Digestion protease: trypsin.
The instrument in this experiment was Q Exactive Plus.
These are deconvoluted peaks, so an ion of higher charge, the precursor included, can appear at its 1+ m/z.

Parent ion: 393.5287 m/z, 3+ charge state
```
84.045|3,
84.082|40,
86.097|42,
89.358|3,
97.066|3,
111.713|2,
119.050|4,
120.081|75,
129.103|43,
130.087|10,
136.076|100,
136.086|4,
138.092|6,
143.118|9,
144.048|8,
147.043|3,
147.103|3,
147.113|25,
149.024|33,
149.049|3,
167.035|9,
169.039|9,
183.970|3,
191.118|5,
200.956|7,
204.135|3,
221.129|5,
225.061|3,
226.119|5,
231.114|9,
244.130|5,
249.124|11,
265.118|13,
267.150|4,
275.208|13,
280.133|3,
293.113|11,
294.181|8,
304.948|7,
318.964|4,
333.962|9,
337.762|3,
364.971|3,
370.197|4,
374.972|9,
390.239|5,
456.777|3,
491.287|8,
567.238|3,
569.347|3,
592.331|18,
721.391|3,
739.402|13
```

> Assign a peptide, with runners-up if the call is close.
YEFFTTDKK 99%

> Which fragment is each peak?
ion	m/z
imm. E-H2O	84.045
imm. K-NH3	84.082
imm. F	120.081
y1-H2O	129.103
y1-NH3	130.087
imm. Y	136.076
y1	147.113
int FT-CO	221.129
int FT-H2O	231.114
int DK	244.130
int FT	249.124
a2	265.118
y2	275.208
b2	293.113
y6++	370.197
y3	390.239
y4	491.287
y5	592.331
y6-H2O	721.391
y6	739.402